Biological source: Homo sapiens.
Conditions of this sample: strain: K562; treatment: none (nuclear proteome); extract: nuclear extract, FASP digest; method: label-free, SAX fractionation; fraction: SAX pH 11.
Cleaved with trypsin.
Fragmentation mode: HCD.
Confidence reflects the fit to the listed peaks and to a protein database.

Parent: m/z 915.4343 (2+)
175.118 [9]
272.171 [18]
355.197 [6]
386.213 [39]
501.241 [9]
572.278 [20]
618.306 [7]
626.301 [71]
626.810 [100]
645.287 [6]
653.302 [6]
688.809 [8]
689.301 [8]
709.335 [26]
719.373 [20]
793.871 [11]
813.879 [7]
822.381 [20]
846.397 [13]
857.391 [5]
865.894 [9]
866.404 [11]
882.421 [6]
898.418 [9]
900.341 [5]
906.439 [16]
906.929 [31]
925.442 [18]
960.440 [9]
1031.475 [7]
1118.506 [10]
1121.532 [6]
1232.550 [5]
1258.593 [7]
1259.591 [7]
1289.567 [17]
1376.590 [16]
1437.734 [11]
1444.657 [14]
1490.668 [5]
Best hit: VSGPLSGNSANHHADNPR [99%]
Formula: C74H116N28O27
Bond coverage: 16 of 17
Source protein: Nipped-B-like protein (NIPBL, Q6KC79)
Location: 223-240
Taxon: Homo sapiens
Observed mass: 1828.854 Da
Order not shown by the fragments: P4-L5
Marked peaks: y1 at 175.118, y2 at 272.171, y3 at 386.213, y4 at 501.241, y5 at 572.278, y6 at 709.335, y7 at 846.397, y8 at 960.440, y9 at 1031.475, y10 at 1118.506, y11 at 1232.550, y12 at 1289.567, y12^2+ at 645.287, y13 at 1376.590, y13^2+ at 688.809, y15^2+ at 793.871, y16^2+ at 822.381, y17^2+ at 865.894, b12 at 1121.532, b13 at 1258.593, b15 at 1444.657, y16-NH3^2+ at 813.879, y17-NH3^2+ at 857.391, precursor-H2O^2+ at 906.439, precursor-NH3^2+ at 906.929, internal-SGPL at 355.197, b13 isotope at 1259.591